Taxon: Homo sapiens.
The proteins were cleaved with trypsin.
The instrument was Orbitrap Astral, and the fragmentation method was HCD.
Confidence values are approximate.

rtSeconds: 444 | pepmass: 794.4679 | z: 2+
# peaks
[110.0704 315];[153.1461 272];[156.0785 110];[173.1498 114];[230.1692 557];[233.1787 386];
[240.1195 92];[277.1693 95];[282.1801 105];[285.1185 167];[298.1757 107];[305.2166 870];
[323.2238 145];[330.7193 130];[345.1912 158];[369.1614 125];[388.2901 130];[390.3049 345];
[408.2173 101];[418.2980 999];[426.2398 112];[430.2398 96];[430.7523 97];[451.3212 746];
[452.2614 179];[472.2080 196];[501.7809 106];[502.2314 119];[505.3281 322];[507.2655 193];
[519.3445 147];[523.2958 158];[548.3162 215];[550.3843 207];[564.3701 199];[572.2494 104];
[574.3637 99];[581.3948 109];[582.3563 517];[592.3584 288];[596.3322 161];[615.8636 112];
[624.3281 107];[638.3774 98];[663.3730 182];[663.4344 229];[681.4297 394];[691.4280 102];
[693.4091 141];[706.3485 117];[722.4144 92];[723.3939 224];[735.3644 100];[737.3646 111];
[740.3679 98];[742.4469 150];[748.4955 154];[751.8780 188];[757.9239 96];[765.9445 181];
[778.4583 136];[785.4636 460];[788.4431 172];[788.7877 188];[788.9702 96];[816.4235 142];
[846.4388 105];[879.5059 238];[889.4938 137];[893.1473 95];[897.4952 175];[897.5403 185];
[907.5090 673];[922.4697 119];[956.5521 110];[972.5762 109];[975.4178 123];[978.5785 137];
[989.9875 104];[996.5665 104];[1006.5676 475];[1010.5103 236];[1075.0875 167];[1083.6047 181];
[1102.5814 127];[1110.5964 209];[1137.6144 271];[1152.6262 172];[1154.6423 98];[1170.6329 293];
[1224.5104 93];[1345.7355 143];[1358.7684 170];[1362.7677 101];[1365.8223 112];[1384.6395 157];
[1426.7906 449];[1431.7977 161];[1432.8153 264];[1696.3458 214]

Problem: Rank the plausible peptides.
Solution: [+304.2071]-ISSVSEVMK[+304.2071] [0.99]

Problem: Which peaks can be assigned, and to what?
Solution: 390.3049 = a1; 418.2980 = b1; 451.3212 = y1; 505.3281 = b2; 564.3701 = a3; 582.3563 = y2; 592.3584 = b3; 663.4344 = a4; 681.4297 = y3; 691.4280 = b4; 778.4583 = b5; 785.4636 = prec-H2O++; 879.5059 = a6; 889.4938 = b6-H2O; 897.4952 = y5; 907.5090 = b6; 978.5785 = a7; 996.5665 = y6; 1006.5676 = b7; 1083.6047 = y7; 1137.6144 = b8; 1152.6262 = y8-H2O; 1170.6329 = y8

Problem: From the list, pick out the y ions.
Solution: y1, y2, y3, y5, y6, y7 and y8.

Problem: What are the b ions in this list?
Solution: b1, b2, b3, b4, b5, b6, b7 and b8.

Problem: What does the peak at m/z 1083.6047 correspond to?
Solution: What appears at m/z 1083.6047 is y7, namely the last 7 residues (SVSEVMK), charge 1+.

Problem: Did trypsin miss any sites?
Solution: None present.